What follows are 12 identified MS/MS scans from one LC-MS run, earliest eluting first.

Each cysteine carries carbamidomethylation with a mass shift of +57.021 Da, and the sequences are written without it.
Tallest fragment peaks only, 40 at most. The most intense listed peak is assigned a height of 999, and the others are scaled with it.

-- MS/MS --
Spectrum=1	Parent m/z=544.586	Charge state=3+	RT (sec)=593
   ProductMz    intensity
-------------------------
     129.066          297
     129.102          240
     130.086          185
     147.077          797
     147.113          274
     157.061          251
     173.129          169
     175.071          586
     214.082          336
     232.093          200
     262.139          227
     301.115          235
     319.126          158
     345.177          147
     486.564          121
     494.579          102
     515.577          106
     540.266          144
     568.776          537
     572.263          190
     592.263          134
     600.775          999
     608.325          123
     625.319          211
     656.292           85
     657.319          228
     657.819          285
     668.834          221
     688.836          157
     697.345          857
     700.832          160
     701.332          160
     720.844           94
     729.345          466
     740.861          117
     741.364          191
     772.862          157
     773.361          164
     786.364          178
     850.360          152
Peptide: SSGSLGHRPSQEM(ox)DK
P(correct): 0.99
Modified residues: oxidation on M13 | Chemical formula: C64H106N22O26S | Bond coverage: 9 of 14 | Protein: Centrosomal protein of 170 kDa (CEP170, Q5SW79) | Location: 463-477
Fragment annotation: {"y10(2+)": 600.775, "y13-64(2+)": 697.345, "a2": 147.077, "b2": 175.071, "y10-64(2+)": 568.776, "y13(2+)": 729.345, "b3-18": 214.082, "y11(2+) M+1": 657.819, "y1": 147.113, "b2-18": 157.061, "y1-18": 129.102, "b4-18": 301.115, "y11(2+)": 657.319, "y2": 262.139, "y12-64(2+)": 668.834, "y11-64(2+)": 625.319, "b3": 232.093, "y14-64(2+) M+1": 741.364, "y9(2+)": 572.263, "y1-17": 130.086, "y7-64": 786.364, "y14(2+) M+1": 773.361, "y12(2+) M+1": 701.332, "y12(2+)": 700.832, "b4": 319.126, "y14(2+)": 772.862, "y7": 850.360, "y3-64": 345.177, "y9-64(2+)": 540.266, "y10-17(2+)": 592.263, "y13(3+)": 486.564, "y14-64(2+)": 740.861, "y14(3+)": 515.577}

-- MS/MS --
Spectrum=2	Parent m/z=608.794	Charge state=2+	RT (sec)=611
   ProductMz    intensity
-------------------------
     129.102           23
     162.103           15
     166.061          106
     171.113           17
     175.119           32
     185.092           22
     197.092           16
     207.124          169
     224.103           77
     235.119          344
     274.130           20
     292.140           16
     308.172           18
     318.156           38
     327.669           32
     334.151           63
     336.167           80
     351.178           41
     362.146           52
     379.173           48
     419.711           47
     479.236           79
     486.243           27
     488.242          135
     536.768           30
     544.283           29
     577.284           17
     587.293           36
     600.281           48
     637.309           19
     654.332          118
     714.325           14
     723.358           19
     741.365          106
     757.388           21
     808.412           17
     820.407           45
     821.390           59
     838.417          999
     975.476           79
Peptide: (carb)-TPHPSPAHSSR
P(correct): 0.99
Modified residues: carbamylation on the N-terminus | Chemical formula: C50H77N19O17 | Bond coverage: 7 of 10 | Protein: Rho family-interacting cell polarization regulator 1 (RIPOR1, Q6ZS17) | Location: 728-738
Fragment annotation: {"y8": 838.417, "int. PH": 235.119, "int. PH-28": 207.124, "y9(2+)": 488.242, "y6": 654.332, "y7": 741.365, "y9-18(2+)": 479.236, "y9": 975.476, "b2-18": 224.103, "y8-17": 821.390, "b3": 379.173, "precursor-17(2+)": 600.281, "y8(2+)": 419.711, "y8-18": 820.407, "a3": 351.178, "int. PHPSPA": 587.293, "y6(2+)": 327.669, "y1": 175.119, "y10(2+)": 536.768, "y4": 486.243, "int. PS": 185.092, "y7-18": 723.358, "y6-17": 637.309}

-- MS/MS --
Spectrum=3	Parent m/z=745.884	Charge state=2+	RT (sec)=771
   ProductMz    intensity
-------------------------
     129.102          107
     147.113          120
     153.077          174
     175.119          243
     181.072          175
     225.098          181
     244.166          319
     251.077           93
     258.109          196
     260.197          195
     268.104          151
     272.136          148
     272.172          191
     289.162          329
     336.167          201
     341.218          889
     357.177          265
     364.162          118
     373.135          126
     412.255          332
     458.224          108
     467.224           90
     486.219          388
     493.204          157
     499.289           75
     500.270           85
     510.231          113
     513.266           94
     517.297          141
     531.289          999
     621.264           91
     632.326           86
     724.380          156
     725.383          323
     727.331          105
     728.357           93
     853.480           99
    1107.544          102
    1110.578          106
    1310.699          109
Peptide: (carb)-HSLEQKPTDAPPK
P(correct): 0.99
Modified residues: carbamylation on the N-terminus | Chemical formula: C64H103N19O22 | Bond coverage: 10 of 12 | Protein: HLA class II histocompatibility antigen gamma chain (CD74, P04233) | Location: 196-208
Fragment annotation: {"y3": 341.218, "y4": 412.255, "y7": 725.383, "y2": 244.166, "b1": 181.072, "a1": 153.077, "b2": 268.104, "y1": 147.113, "b4": 510.231, "y12": 1310.699, "int. SLEQ": 458.224, "y1-18": 129.102, "y10": 1110.578, "y8": 853.480, "b5-17": 621.264, "int. LEQK": 499.289}

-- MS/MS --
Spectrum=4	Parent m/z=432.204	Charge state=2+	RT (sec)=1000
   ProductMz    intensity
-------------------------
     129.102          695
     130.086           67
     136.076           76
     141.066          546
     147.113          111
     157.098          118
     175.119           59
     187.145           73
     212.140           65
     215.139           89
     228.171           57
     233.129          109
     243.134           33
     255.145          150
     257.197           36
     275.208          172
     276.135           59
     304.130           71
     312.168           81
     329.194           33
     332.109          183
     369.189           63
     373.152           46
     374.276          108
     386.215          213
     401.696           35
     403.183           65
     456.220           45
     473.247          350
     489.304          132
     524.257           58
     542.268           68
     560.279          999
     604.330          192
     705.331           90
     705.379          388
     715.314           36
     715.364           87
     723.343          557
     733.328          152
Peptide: (carb)-PYSSGGPR
P(correct): 0.99
Modified residues: carbamylation on the N-terminus | Chemical formula: C36H54N12O13 | Bond coverage: 6 of 7 | Protein: Glucose-6-phosphate isomerase (GPI, P06744) | Location: 173-180
Fragment annotation: {"y6": 560.279, "y7": 723.343, "b1": 141.066, "y5": 473.247, "y4": 386.215, "y2-17": 255.145, "y7-18": 705.331, "y3-17": 312.168, "imm. Y": 136.076, "b2": 304.130, "y6-18": 542.268, "y4-17": 369.189, "a2": 276.135, "y1": 175.119, "b3-18": 373.152, "y5-17": 456.220, "y3": 329.194}

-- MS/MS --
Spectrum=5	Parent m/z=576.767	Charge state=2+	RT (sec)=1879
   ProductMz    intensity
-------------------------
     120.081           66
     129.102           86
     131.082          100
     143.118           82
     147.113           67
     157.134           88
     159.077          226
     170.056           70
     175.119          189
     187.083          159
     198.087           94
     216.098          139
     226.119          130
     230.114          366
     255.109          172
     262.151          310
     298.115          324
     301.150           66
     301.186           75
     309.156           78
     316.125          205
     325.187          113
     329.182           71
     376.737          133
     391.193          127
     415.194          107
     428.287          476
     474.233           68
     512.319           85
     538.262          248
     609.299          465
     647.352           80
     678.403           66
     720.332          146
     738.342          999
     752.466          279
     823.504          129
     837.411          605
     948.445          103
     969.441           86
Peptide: (carb)-GSQVEAFESR
P(correct): 0.99
Modified residues: carbamylation on the N-terminus | Chemical formula: C47H73N15O19 | Bond coverage: 7 of 9 | Protein: Apolipoprotein B receptor (APOBR, Q0VD83) | Location: 823-832
Fragment annotation: {"y6": 738.342, "y7": 837.411, "y5": 609.299, "b3-18": 298.115, "y2": 262.151, "y4": 538.262, "b3": 316.125, "y1": 175.119, "y6-18": 720.332, "int. SQ": 216.098, "y3": 391.193, "b4": 415.194, "y8-17": 948.445, "int. SQ-18": 198.087, "b2-18": 170.056, "y8-18(2+)": 474.233, "imm. F": 120.081}

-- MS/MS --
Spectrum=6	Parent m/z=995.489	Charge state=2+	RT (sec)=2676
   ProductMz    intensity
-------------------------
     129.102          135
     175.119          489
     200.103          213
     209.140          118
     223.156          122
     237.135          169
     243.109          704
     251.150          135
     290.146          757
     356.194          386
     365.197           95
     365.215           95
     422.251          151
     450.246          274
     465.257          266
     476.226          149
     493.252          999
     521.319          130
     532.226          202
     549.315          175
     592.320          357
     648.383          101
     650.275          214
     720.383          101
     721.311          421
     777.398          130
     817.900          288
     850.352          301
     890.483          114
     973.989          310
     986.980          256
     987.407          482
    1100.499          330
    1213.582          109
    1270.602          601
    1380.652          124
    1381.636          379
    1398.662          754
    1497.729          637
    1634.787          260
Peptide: (carb)-AQLHVQGLLHEAGSTDDR
P(correct): 0.99
Modified residues: carbamylation on the N-terminus | Chemical formula: C82H132N28O30 | Bond coverage: 13 of 17 | Protein: Protein spinster homolog 1 (SPNS1, Q9H2V7) | Location: 492-509
Fragment annotation: {"b4": 493.252, "y2": 290.146, "y13": 1398.662, "b2": 243.109, "y14": 1497.729, "y12": 1270.602, "y1": 175.119, "y9": 987.407, "y7": 721.311, "b3": 356.194, "y13-17": 1381.636, "b5": 592.320, "y10": 1100.499, "y8": 850.352, "y15(2+)": 817.900, "a4": 465.257, "y15": 1634.787, "precursor-17(2+)": 986.980, "y6": 650.275, "int. HV": 237.135, "b4-17": 476.226, "int. LH": 251.150, "b7": 777.398, "y13-18": 1380.652, "int. LH-28": 223.156, "int. HV-28": 209.140, "b8": 890.483, "y11": 1213.582, "b6": 720.383}

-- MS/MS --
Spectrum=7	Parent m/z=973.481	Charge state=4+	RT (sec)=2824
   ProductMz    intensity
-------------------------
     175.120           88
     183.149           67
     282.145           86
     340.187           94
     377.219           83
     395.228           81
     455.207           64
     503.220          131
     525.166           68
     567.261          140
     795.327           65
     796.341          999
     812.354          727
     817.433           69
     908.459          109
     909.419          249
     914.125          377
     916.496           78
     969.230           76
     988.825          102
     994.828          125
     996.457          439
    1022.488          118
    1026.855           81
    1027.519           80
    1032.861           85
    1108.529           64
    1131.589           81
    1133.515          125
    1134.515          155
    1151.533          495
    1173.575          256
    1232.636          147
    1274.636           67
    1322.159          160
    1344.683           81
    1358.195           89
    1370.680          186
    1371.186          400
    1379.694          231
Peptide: (carb)-TSDRPPDPLEPPSLPAERPGPPTPAAAHSIPYNSCR
P(correct): 0.90
Modified residues: carbamylation on the N-terminus | Chemical formula: C168H260N50O55S | Bond coverage: 12 of 35 | Protein: Mitochondrial antiviral-signaling protein (MAVS, Q7Z434) | Location: 99-134
Fragment annotation: {"y6": 796.341, "b7": 812.354, "b10": 1151.533, "y8": 996.457, "b27-17(2+)": 1371.186, "y26(3+)": 914.125, "y22(2+)": 1173.575, "b27(2+)": 1379.694, "y26(2+)": 1370.680, "y25(2+)": 1322.159, "b10-17": 1134.515, "y9(2+)": 567.261, "b4": 503.220, "b29(3+)": 994.828, "y9": 1133.515, "b9": 1022.488, "int. PLE": 340.187, "y1": 175.120, "int. PPS": 282.145, "int. PPSL": 395.228, "precursor-17(4+)": 969.230, "b7-17": 795.327, "b8(2+)": 455.207}

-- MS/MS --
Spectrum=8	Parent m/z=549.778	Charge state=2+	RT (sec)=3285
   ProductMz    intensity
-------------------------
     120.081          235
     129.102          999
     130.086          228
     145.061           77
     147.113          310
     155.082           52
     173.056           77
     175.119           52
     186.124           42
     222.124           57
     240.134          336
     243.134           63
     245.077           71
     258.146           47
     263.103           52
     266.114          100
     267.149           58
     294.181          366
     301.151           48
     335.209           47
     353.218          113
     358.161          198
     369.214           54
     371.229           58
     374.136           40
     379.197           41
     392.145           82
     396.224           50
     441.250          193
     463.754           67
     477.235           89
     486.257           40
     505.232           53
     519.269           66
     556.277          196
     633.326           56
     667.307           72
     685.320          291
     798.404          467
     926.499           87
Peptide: (carb)-EKLEDFFK
P(correct): 0.99
Modified residues: carbamylation on the N-terminus | Chemical formula: C51H75N11O16 | Bond coverage: 7 of 7 | Protein: Sorting nexin-6 (SNX6, Q9UNH7) | Location: 182-189
Fragment annotation: {"y1-18": 129.102, "y6": 798.404, "y2": 294.181, "y1": 147.113, "y5": 685.320, "imm. F": 120.081, "y1-17": 130.086, "int. LED": 358.161, "y4": 556.277, "y3": 441.250, "int. KLE-18": 353.218, "y7": 926.499, "int. EDF": 392.145, "b1": 173.056, "a1": 145.061, "y5-18": 667.307, "int. ED": 245.077, "y7(2+)": 463.754, "int. LE": 243.134, "int. KLE": 371.229, "int. LEDF": 505.232, "int. DF": 263.103, "b3-18": 396.224, "b2": 301.151, "int. KLED": 486.257, "int. EDF-18": 374.136}

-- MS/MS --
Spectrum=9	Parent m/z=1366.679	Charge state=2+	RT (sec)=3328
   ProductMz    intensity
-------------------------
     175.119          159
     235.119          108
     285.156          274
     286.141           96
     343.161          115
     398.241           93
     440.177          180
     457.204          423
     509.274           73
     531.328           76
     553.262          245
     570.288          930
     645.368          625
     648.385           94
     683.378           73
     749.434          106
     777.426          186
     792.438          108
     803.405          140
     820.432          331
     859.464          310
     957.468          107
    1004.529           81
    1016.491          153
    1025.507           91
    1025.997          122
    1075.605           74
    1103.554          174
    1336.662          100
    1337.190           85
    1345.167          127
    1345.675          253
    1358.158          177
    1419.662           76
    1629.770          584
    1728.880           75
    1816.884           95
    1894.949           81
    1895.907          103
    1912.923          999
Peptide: (carb)-EIGNLLHPSVPISNDEDVDNKVER
P(correct): 0.99
Modified residues: carbamylation on the N-terminus | Chemical formula: C115H186N34O43 | Bond coverage: 12 of 23 | Protein: Serine--tRNA ligase, cytoplasmic (SARS1, P49591) | Location: 134-157
Fragment annotation: {"y17": 1912.923, "b5": 570.288, "y5": 645.368, "y14": 1629.770, "b4": 457.204, "b7": 820.432, "y7": 859.464, "int. IGN": 285.156, "b5-17": 553.262, "b4-17": 440.177, "precursor-17(2+)": 1358.158, "y1": 175.119, "y18-18(2+)": 1016.491, "b7-17": 803.405, "b3": 343.161, "int. HP": 235.119, "a7": 792.438, "y8-17": 957.468, "y17-17": 1895.907, "b2": 286.141, "int. IGNL": 398.241, "y18(2+)": 1025.507, "b9": 1004.529, "y4": 531.328, "b6": 683.378}

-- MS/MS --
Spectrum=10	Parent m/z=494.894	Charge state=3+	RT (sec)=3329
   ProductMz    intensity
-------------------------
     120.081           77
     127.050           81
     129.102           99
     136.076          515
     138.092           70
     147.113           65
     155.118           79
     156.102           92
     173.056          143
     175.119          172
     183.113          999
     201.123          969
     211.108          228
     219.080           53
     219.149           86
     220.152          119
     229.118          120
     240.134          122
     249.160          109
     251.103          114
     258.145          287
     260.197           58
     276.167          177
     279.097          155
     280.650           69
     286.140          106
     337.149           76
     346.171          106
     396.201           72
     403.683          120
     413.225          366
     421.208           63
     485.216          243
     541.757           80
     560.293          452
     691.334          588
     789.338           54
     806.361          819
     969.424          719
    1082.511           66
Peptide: EVGN(deam)LYDMFHTR
P(correct): 0.99
Modified residues: deamidation on N4 | Chemical formula: C65H95N17O21S | Bond coverage: 10 of 11 | Protein: Deoxynucleoside triphosphate triphosphohydrolase SAMHD1 (SAMHD1, Q9Y3Z3) | Location: 355-366
Fragment annotation: {"a2": 201.123, "y6": 806.361, "y7": 969.424, "y5": 691.334, "imm. Y": 136.076, "y4": 560.293, "y3": 413.225, "a3": 258.145, "y7(2+)": 485.216, "b2-18": 211.108, "y2": 276.167, "y1": 175.119, "int. YD": 279.097, "int. GN(deam)": 173.056, "b2": 229.118, "y6(2+)": 403.683, "int. YD-28": 251.103, "y5(2+)": 346.171, "b3": 286.140, "y8(2+)": 541.757, "imm. F": 120.081, "y3-17": 396.201, "y4(2+)": 280.650, "y8": 1082.511, "y6-17": 789.338}

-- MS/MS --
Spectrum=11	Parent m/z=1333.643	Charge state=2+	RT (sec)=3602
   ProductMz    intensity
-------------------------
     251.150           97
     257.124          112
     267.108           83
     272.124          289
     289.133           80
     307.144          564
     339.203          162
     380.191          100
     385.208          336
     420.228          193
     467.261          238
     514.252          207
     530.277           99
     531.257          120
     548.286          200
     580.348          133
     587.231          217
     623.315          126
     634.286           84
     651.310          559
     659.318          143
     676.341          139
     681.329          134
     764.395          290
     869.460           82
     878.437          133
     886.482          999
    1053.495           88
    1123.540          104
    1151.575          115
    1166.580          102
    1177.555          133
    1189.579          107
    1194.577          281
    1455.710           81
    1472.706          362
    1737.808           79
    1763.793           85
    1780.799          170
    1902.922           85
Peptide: (carb)-DIIEHLNTSGAPADTSDPLQQICK
P(correct): 0.99
Modified residues: carbamylation on the N-terminus | Chemical formula: C111H180N32O42S | Bond coverage: 14 of 23 | Protein: Nuclear pore glycoprotein p62 (NUP62, P37198) | Location: 453-476
Fragment annotation: {"y7": 886.482, "y2": 307.144, "b5": 651.310, "y13": 1472.706, "b3": 385.208, "b6": 764.395, "b2": 272.124, "b11": 1194.577, "int. PLQQ": 467.261, "int. PADTSD": 587.231, "b4": 514.252, "y4": 548.286, "y3": 420.228, "b17": 1780.799, "int. PLQ": 339.203, "y5-17": 659.318, "y5": 676.341, "int. PLQQI": 580.348, "b7": 878.437, "b11-17": 1177.555, "a5": 623.315, "y4-17": 531.257, "int. QQ": 257.124, "y10": 1189.579, "b10": 1123.540, "a11": 1166.580, "int. IEH": 380.191, "y4-18": 530.277, "int. HL": 251.150, "int. EH": 267.108, "y7-17": 869.460, "y2-18": 289.133}

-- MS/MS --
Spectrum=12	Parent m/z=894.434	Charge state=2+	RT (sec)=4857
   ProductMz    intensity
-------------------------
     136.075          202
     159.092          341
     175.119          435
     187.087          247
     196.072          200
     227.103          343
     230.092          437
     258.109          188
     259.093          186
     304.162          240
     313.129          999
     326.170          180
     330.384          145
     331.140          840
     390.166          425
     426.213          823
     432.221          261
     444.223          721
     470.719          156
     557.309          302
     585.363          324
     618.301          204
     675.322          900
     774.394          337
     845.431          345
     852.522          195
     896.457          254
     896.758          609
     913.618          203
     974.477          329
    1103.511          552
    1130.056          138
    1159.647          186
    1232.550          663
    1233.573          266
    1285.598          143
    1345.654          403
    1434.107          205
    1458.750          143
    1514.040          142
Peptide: (ac)-WTLLEEEAVGWQER
P(correct): 0.99
Modified residues: acetylation on the N-terminus | Chemical formula: C81H118N20O26 | Bond coverage: 12 of 13 | Protein: Apolipoprotein B receptor (APOBR, Q0VD83) | Location: 881-894
Fragment annotation: {"y5": 675.322, "y10": 1232.550, "y9": 1103.511, "y1": 175.119, "y11": 1345.654, "y7": 845.431, "imm. W": 159.092, "y6": 774.394, "y8": 974.477, "y3": 432.221, "y2": 304.162, "y4": 618.301, "y12": 1458.750}

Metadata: This one is from Homo sapiens. Recorded for this sample: clinical group: histologically normal; time: adult; material: monocytes; extract: basic reversed-phase peptide fractionation; method: basic reversed-phase fractionation, LTQ Orbitrap Elite; fraction: 10. The peptides result from digestion with trypsin. These are HCD spectra.